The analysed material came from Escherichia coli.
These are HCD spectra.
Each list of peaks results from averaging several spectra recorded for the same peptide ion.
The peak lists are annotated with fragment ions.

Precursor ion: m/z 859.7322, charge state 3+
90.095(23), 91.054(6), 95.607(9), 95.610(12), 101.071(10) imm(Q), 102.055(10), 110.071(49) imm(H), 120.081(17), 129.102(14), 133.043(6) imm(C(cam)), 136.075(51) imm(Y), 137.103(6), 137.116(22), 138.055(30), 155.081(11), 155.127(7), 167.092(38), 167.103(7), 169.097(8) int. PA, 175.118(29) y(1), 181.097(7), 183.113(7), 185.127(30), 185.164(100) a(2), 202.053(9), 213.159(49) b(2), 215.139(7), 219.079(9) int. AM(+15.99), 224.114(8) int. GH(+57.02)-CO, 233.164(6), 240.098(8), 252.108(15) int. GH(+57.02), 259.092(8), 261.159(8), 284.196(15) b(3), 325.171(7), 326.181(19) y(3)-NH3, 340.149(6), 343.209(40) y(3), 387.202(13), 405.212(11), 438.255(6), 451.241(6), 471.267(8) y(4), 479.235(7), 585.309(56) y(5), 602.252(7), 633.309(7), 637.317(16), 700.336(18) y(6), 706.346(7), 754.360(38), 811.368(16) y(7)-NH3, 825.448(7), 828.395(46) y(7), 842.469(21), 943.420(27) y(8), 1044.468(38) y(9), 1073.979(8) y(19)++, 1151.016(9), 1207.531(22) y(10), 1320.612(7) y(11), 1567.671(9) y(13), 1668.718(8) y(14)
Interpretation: LVAM(+15.99)GGIGH(+57.02)TSC(+57.02)LYTDQDNQPAR
How sure: confident, 99%
Alternative assignments: none close
Chemical formula: C106H169N33O38S2 | Backbone bonds with an ion: 15 of 22 | Order not fixed by the main ion series: L1-V2, G5-H9, S11-C12, P21-A22